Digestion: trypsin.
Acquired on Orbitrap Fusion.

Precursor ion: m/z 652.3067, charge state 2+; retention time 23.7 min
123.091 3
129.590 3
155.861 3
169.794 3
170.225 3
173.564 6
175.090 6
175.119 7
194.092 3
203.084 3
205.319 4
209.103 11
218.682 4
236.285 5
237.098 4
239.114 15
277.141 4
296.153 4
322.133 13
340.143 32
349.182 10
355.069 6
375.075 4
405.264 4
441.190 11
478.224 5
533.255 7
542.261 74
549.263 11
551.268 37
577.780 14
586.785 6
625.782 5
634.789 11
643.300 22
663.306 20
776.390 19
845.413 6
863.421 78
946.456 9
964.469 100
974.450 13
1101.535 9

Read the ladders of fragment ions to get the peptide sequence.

From precursor m/z 652.3067 and charge 2+, the neutral mass comes to 1302.599 Da.

From a start of water plus a proton (19.018), the y ions read from the C-terminal end:
y1 175.119: +156.101 = R
y3 349.182: +174.063 = a mass that would fit S + S
y4 478.224: +129.042 = E
y5 549.263: +71.039 = A
y6 663.306: +114.043 = N
y7 776.390: +113.084 = L/I
y8 863.421: +87.031 = S
y9 964.469: +101.048 = T
y10 1101.535: +137.066 = H
Interval from the last y ion to the full peptide (MH+): 202.07 = perhaps A + M, or D + S (order unknown)

Beginning at a proton (1.007), read the b ions from the N-terminus:
b2 203.084: +202.077 = perhaps A + M, or D + S, or T + T (order unknown)
b3 340.143: +137.059 = H
b4 441.190: +101.047 = T

Putting the steps together: (202.077 Da)HTSLNAE(174.063 Da)R. This is not a full sequence. Leu and Ile weigh the same, so both are written L.

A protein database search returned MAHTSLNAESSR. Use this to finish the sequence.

202.077 Da is MA, whose residues add up to 202.078.
174.063 Da is SS, whose residues add up to 174.064.
Peptide mass: 1302.599 Da (calculated).

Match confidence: 99%
Assigned peaks:
175.090 → a2+
175.119 → y1+
203.084 → b2+
209.103 → internal-AH
239.114 → internal-HT
322.133 → b3-H2O+
340.143 → b3+
349.182 → y3+
441.190 → b4+
478.224 → y4+
542.261 → y10-H2O++
549.263 → y5+
551.268 → y10++
577.780 → y11-H2O++
586.785 → y11++
643.300 → prec-H2O++
663.306 → y6+
776.390 → y7+
845.413 → y8-H2O+
863.421 → y8+
946.456 → y9-H2O+
964.469 → y9+
1101.535 → y10+